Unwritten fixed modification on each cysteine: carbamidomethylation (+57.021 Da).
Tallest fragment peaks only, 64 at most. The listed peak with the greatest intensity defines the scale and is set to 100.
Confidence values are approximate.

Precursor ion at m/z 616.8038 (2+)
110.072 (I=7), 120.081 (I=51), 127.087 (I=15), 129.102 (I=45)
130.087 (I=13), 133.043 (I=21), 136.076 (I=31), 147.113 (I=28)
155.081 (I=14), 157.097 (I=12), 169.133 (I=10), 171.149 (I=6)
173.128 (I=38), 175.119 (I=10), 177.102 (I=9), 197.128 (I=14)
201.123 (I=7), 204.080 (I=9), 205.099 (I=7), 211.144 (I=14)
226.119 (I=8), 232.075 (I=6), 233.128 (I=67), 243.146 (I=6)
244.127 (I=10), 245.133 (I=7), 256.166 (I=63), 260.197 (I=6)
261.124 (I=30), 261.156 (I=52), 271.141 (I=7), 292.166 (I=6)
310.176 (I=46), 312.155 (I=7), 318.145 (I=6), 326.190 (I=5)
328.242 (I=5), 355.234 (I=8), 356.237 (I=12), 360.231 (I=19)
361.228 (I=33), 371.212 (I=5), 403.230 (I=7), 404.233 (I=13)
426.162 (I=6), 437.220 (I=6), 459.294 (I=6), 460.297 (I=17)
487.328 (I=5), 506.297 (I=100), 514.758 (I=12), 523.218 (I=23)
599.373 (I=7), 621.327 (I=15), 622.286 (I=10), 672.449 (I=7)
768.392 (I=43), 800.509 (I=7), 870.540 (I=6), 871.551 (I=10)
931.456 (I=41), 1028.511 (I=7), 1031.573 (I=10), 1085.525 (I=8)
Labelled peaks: y4 at 506.30; imm. F at 120.08; y2 at 310.18; y1-H2O at 129.10; y6 at 768.39; y7 at 931.46; imm. Y at 136.08; y1 at 147.11; int(PYFD) at 523.22; y5 at 621.33; y1-NH3 at 130.09; y8++ at 514.76; a2 at 177.10; y9 at 1085.53; int(DPV) at 312.16; y8 at 1028.51; b2 at 205.10; int(GPY) at 318.15; y2-H2O at 292.17
Candidate: FGPYFDPVYK (confidence 99%)
Chemical formula: C63H81N11O15
Calculated mass: 1231.5914 Da
Precursor mass error: +1.4 ppm
Intensity explained: 44%
Backbone bonds with an ion: 8 of 9
Protein's organism: Helicobacter cinaedi
Precursor neutral mass: 1231.593 Da
Order not shown by the fragments: P7-V8

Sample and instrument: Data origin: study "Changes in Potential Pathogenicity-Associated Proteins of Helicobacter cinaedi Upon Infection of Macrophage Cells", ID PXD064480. The biological source of the sample is Helicobacter cinaedi CCUG 18818 = ATCC BAA-847. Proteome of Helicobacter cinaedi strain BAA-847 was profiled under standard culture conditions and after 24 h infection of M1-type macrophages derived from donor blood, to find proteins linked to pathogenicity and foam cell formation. Conditions of this sample: strain: ATCC BAA-847. Proteins were cut into peptides with trypsin. Instrument: Q Exactive HF.